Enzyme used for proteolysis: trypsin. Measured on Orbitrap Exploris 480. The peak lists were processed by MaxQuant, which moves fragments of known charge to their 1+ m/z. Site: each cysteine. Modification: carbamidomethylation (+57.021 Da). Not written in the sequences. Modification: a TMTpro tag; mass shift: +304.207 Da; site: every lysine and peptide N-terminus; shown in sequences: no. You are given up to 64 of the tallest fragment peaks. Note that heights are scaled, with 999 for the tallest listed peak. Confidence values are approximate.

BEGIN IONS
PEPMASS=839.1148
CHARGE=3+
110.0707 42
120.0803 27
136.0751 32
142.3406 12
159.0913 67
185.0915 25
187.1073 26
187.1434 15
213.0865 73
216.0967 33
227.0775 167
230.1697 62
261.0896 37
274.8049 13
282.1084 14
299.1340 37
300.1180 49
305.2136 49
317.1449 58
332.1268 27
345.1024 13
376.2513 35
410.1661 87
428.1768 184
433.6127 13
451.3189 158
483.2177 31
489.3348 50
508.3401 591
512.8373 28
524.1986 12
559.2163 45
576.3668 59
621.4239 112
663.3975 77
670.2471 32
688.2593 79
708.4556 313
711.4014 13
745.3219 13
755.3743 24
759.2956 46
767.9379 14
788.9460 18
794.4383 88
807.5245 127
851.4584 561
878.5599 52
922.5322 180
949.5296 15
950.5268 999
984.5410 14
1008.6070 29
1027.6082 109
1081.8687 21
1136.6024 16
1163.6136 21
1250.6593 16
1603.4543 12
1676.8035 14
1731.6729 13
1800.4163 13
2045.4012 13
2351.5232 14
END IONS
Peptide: ALSSMGVPDSQMEAVSLGK - 99%
Mods: only the fixed ones
Chemical formula: C95[13C]14H185N23[15N]4O35S2
Calculated monoisotopic mass: 2514.3319 Da
Matched intensity: 77%
Bond coverage: 13 of 18
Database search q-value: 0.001
Neutral mass: 2514.323 Da
Order not fixed by the main ion series: P8-E13
Fragment annotation: int(PD-CO) = 185.0915, int(VS) = 187.1073, int(PD) = 213.0865, int(SQ) = 216.0967, int(ME) = 261.0896, int(PDS-H2O) = 282.1084, int(PDS) = 300.1180, tag ion = 305.2136, int(MEA) = 332.1268, b1 = 376.2513, int(PDSQ) = 428.1768, y1 = 451.3189, b2 = 489.3348, y2 = 508.3401, int(PDSQM) = 559.2163, b3 = 576.3668, y3 = 621.4239, b4 = 663.3975, int(PDSQME) = 688.2593, y4 = 708.4556, b5 = 794.4383, y5 = 807.5245, b6 = 851.4584, y6 = 878.5599, a7 = 922.5322, b7 = 950.5268